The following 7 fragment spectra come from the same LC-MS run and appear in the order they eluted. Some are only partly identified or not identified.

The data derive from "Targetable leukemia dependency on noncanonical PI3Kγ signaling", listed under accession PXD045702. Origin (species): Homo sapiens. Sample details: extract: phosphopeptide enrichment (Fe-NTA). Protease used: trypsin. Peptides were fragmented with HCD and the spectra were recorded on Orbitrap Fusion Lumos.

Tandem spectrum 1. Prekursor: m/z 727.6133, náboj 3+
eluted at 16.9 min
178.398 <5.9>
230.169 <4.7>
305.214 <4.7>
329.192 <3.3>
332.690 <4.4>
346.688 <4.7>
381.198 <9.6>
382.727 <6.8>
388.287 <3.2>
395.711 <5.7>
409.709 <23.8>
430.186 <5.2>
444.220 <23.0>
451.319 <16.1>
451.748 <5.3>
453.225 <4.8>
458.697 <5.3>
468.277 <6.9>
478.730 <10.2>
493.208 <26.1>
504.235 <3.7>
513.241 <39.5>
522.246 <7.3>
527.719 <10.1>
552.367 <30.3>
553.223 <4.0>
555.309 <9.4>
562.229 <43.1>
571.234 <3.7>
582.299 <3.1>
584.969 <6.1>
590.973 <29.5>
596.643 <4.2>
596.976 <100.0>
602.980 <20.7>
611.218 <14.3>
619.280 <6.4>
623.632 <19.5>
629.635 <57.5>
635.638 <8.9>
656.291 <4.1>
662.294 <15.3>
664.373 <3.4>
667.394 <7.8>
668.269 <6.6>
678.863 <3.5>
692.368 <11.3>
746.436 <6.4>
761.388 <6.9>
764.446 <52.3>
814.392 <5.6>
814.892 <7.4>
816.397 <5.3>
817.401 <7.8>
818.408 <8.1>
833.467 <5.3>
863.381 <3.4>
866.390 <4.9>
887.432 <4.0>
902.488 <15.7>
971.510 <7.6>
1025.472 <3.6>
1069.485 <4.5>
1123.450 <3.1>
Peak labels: 451.319 y1 +K[TMTpro], 552.367 y2 +T, 667.394 y3 +D, 764.446 y4 +P, 382.727 y4^2+, 468.277 b1 +[TMTpro]-Y, 555.309 b2 +S, 692.368 b3 +H, 346.688 b3^2+, 430.186 b4^2+ +S[Phospho], 458.697 b5^2+ +G, 746.436 y4-18, 833.467 y5-98, 761.388 b4-98, 381.198 b4-98^2+, 818.408 b5-98, 409.709 b5-98^2+, 493.208 b6-98^2+, 664.373 a3, 305.214 intact tag
Sequences that fit:
1. [TMTpro]-YSHS[Phospho]GS[Phospho]S[Phospho]S[Phospho]PDTK[TMTpro], secure, 99%
Taxon: Homo sapiens | Residues whose order the peaks leave open: none

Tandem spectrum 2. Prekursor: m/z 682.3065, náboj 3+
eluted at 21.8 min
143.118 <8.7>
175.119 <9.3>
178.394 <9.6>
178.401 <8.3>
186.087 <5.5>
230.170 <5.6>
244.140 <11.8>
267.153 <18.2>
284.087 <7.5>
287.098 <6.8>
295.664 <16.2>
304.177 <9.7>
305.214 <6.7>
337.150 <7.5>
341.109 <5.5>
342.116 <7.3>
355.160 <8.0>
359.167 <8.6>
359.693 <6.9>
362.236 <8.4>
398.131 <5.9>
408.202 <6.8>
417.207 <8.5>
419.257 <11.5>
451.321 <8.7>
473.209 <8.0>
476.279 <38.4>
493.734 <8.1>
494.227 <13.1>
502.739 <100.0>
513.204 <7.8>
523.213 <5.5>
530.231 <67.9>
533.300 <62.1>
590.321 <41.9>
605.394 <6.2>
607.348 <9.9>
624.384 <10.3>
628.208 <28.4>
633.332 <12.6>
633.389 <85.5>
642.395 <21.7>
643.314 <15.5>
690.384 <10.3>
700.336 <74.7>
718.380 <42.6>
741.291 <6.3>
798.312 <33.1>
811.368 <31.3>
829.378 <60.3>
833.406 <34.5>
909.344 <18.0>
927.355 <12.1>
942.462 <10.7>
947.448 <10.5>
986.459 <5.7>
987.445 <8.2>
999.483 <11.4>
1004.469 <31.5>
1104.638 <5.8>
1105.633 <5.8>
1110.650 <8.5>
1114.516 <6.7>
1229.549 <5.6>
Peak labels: 175.119 y1 +R, 342.116 y2 +S[Phospho], 628.208 y5 +GND, 741.291 y6 +L, 798.312 y7 +G, 927.355 y8 +E, 362.236 b1 +[TMTpro]-G, 419.257 b2 +G, 476.279 b3 +G, 533.300 b4 +G, 590.321 b5 +G, 718.380 b6 +Q, 833.406 b7 +D, 947.448 b8 +N, 1004.469 b9 +G, 244.140 y2-98, 359.167 y3-98, 473.209 y4-98, 530.231 y5-98, 643.314 y6-98, 700.336 y7-98, 829.378 y8-98, 909.344 y8-18, 942.462 y9-98, 999.483 y10-98, 986.459 b9-18, 987.445 b9-17, 690.384 a6, 186.087 GQ internal, 287.098 DNG internal, 305.214 intact tag
Sequences that fit:
1. [TMTpro]-GGGGGQDNGLEGLGNDS[Phospho]R selected as M+1, secure, 99%
Taxon: Homo sapiens | Residues whose order the peaks leave open: G14-D16

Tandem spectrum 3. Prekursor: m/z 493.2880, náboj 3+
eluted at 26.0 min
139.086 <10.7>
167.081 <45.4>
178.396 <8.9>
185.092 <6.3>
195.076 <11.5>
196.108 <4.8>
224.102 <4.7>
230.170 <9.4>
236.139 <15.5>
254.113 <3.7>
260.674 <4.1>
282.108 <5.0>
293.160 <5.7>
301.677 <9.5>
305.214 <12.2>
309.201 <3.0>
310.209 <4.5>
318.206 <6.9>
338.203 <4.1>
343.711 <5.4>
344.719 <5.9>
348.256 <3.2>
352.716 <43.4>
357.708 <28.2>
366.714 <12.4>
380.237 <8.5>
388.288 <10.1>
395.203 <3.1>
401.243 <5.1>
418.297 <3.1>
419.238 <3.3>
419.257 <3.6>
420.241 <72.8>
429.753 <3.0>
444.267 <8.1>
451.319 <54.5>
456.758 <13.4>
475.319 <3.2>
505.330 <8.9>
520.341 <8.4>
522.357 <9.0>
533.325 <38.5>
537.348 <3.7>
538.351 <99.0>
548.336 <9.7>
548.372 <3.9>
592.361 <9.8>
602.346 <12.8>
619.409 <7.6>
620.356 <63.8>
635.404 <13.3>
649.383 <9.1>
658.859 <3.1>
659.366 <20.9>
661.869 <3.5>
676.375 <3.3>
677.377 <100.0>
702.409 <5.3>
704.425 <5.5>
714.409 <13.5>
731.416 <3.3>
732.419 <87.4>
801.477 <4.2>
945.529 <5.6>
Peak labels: 451.319 y1 +K[TMTpro], 538.351 y2 +S, 635.404 y3 +P, 318.206 y3^2+, 704.425 y4 +S[Dehydrated], 352.716 y4^2+, 801.477 y5 +P, 401.243 y5^2+, 429.753 y6^2+ +G, 945.529 y7 +S, 420.241 b1 +[TMTpro]-D, 533.325 b2 +I, 620.356 b3 +S, 677.377 b4 +G, 520.341 y2-18, 260.674 y2-18^2+, 309.201 y3-18^2+, 343.711 y4-18^2+, 602.346 b3-18, 659.366 b4-18, 505.330 a2, 592.361 a3, 649.383 a4, 139.086 PS[Dehydrated]-28 internal, 167.081 PS[Dehydrated] internal, 185.092 PS internal, 224.102 GPS[Dehydrated] internal, 254.113 S[Dehydrated]PS internal, 305.214 intact tag
Sequences that fit:
1. [TMTpro]-DISGPS[Dehydrated]PSK[TMTpro], probable, 90%
Taxon: Homo sapiens | Residues whose order the peaks leave open: none

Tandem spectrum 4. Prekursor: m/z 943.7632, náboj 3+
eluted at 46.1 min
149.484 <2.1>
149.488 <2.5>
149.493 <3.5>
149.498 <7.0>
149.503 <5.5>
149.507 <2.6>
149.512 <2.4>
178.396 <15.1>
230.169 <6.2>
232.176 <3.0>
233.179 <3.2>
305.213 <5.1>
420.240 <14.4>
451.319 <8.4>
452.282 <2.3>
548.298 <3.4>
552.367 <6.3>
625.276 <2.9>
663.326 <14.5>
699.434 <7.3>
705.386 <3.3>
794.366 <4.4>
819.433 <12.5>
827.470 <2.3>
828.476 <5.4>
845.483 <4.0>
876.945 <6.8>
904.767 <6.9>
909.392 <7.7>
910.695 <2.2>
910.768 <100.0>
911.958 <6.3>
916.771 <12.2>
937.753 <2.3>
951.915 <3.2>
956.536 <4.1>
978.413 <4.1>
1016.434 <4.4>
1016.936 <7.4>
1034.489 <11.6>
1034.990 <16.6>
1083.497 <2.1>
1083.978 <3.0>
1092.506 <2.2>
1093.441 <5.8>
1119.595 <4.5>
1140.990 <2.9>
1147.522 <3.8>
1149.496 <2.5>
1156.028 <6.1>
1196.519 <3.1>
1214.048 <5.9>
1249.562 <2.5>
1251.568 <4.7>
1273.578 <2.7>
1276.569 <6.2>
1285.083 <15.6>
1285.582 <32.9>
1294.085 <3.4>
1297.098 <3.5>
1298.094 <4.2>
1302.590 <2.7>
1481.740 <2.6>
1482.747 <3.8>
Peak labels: 451.319 y1 +K[TMTpro], 552.367 y2 +T, 699.434 y3 +F, 828.476 y4 +E, 956.536 y5 +Q, 1119.595 y6 +Y, 819.433 y10^2+, 876.945 y11^2+ +D, 1140.990 y15^2+, 420.240 b1 +[TMTpro]-D, 548.298 b2 +Q, 663.326 b3 +D, 794.366 b4 +M, 909.392 b5 +D, 1034.489 y14-98^2+, 1156.028 y16-98^2+, 978.413 b6-98, 1093.441 b7-98, 625.276 b8-98^2+, 951.915 b13-98^2+, 1016.434 b14-98^2+, 910.768 parent-98^3+, 937.753 parent-17^3+, 305.213 intact tag, 1016.936 b14-98^2+ isotope, 1034.990 y14-98^2+ isotope
Sequences that fit:
1. [TMTpro]-DQDMDS[Phospho]DRAYQYQEFTK[TMTpro] selected as M+1, secure, 99%
Taxon: Homo sapiens | Residues whose order the peaks leave open: R8-Q11

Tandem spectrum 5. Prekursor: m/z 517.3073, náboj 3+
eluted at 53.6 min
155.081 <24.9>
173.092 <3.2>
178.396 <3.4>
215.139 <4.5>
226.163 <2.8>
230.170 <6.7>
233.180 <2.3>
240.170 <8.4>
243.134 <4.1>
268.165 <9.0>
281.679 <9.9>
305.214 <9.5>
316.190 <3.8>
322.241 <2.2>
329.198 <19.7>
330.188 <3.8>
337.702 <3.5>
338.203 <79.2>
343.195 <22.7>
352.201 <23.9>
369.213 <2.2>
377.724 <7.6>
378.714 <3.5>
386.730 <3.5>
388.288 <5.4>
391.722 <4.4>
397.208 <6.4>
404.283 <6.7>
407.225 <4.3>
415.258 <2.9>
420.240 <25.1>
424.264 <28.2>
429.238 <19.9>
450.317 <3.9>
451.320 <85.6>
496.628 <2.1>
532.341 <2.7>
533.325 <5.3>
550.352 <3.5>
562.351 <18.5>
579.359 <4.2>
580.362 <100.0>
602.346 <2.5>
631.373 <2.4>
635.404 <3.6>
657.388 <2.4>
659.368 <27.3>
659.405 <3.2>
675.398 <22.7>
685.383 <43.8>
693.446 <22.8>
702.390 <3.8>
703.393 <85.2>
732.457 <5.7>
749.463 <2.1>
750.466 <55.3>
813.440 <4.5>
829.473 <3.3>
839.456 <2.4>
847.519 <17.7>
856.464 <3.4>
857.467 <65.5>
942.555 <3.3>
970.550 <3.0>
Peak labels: 451.320 y1 +K[TMTpro], 226.163 y1^2+, 580.362 y2 +E, 693.446 y3 +L, 750.466 y4 +G, 847.519 y5 +P, 424.264 y5^2+, 420.240 b1 +[TMTpro]-D, 533.325 b2 +L, 602.346 b3 +S[Dehydrated], 703.393 b4 +T, 857.467 b6 +PG, 970.550 b7 +L, 562.351 y2-18, 281.679 y2-18^2+, 732.457 y4-18, 415.258 y5-18^2+, 685.383 b4-18, 839.456 b6-18, 675.398 a4, 829.473 a6, 942.555 a7, 155.081 PG internal, 215.139 LE-28 internal, 243.134 LE internal, 268.165 PGL internal, 369.213 TPGL internal, 397.208 PGLE internal, 305.214 intact tag
Sequences that fit:
1. [TMTpro]-DLS[Dehydrated]TPGLEK[TMTpro], favoured, 65%
2. [TMTpro]-DLST[Dehydrated]PGLEK[TMTpro], outside chance, 20%
Taxon: Homo sapiens

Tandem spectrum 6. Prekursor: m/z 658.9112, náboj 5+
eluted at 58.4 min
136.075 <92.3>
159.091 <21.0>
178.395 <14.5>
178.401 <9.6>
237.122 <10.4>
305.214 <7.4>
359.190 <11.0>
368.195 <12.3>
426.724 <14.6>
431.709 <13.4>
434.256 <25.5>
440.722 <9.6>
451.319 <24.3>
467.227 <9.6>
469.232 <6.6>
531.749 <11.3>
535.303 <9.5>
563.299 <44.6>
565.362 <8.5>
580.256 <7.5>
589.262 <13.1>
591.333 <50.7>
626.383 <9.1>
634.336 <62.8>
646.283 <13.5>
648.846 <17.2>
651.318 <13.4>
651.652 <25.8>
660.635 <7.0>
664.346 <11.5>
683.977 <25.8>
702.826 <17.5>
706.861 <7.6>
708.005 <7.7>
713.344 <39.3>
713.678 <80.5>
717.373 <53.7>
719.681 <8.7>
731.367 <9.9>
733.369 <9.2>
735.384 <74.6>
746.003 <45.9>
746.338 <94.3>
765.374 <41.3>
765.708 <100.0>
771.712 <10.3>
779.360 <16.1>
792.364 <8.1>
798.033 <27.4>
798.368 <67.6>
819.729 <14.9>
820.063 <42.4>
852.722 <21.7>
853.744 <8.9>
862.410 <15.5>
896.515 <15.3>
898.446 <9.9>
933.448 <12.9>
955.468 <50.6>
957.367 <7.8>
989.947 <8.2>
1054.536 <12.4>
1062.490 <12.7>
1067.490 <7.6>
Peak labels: 451.319 y1 +K[TMTpro], 565.362 y3 +GG, 896.515 y6 +PSF, 591.333 y8^2+ +ER, 648.846 y9^2+ +D, 989.947 y14^2+, 683.977 y15^3+ +A, 746.003 y16^3+ +W, 798.033 y18^3+ +GV, 434.256 b1 +[TMTpro]-E, 563.299 b2 +E, 634.336 b3 +A, 735.384 b4 +T, 898.446 b5 +Y, 955.468 b6 +G, 1054.536 b7 +V, 717.373 b4-18, 535.303 a2, 136.075 imm(Y), 159.091 imm(W), 305.214 intact tag, 746.338 y16^3+ isotope, 798.368 y18^3+ isotope
Sequences that fit:
1. [TMTpro]-EEATYGVWAERDS[Phospho]DDERPSFGGK[TMTpro] selected as M+1, secure, 99%
Taxon: Homo sapiens | Residues whose order the peaks leave open: E10-D14, E16-R17, P18-F20

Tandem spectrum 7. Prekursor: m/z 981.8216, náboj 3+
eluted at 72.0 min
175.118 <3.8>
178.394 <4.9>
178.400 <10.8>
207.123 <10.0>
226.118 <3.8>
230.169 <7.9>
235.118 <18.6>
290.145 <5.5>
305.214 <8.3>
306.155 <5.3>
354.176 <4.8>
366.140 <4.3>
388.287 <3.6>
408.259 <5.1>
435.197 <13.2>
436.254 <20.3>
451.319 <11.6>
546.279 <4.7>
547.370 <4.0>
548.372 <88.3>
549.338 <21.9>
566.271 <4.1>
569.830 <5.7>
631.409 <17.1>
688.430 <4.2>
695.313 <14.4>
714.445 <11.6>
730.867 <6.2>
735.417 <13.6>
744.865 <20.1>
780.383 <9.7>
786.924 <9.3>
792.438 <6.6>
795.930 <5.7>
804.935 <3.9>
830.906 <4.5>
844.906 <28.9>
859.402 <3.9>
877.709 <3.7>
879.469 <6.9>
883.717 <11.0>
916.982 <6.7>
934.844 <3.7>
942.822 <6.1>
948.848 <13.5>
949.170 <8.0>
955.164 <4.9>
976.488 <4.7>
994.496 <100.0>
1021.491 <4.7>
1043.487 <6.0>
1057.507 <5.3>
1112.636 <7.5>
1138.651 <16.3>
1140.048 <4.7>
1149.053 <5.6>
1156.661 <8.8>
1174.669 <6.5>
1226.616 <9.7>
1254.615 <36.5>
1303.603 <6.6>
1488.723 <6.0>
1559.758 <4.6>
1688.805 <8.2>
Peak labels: 451.319 y1 +K[TMTpro], 548.372 y2 +P, 436.254 b1 +[TMTpro]-M, 549.338 b2 +L, 735.417 b3 +W, 792.438 b4 +G, 879.469 b5 +S, 994.496 b6 +D, 1254.615 b8 +PY, 1488.723 b10 +PH, 744.865 b10^2+, 1559.758 b11 +A, 780.383 b11^2+, 1688.805 b12 +E, 844.906 b12^2+, 1021.491 b15^2+ +PQQ, 631.409 y3-98, 1156.661 y8-98, 795.930 y12-98^2+, 976.488 b6-18, 1149.053 b18-98^2+, 408.259 a1, 1226.616 a8, 207.123 PH-28 internal, 226.118 PQ internal, 235.118 PH internal, 306.155 PHA internal, 354.176 PQQ internal, 435.197 PHAE internal, 566.271 PYPHA internal, 695.313 PYPHAE internal, 305.214 intact tag
Sequences that fit:
1. [TMTpro]-MLWGSDPYPHAEPQQATT[Phospho]PK[TMTpro] selected as M+1, secure, 98%
Taxon: Homo sapiens | Residues whose order the peaks leave open: P7-Y8, P9-H10, P13-Q15, A16-T18